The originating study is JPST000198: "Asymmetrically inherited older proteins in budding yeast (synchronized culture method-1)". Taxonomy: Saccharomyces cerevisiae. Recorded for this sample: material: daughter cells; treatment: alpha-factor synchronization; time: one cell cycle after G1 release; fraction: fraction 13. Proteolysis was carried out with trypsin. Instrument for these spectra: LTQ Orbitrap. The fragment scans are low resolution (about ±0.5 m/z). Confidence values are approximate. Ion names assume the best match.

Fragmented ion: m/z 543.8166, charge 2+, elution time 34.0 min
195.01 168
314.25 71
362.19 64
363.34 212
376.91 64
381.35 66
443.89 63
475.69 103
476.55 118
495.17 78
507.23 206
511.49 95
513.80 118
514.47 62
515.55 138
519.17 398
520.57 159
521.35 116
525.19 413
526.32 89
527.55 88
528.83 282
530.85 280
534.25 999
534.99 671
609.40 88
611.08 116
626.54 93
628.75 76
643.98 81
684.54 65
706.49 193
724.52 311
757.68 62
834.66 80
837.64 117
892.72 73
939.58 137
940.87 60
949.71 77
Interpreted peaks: 195.01 [b(2)], 363.34 [y(3)], 381.35 [b(4)], 475.69 [y(9)^2+], 476.55 [y(4)], 534.99 [p-18^2+], 706.49 [y(6)], 724.52 [b(7)], 892.72 [y(8)], 949.71 [y(9)]
Best hit: HGSVTEIPLK[Label:13C(6)], probability 98%
Modifications: a heavy SILAC label on K10
Elemental formula: C42[13C]6H81N13O15
Theoretical neutral mass: 1085.6176 Da
Bond coverage: 5 of 9
Neutral mass: 1085.619 Da
Order not fixed by the main ion series: S3-V4, T5-E6, P8-K10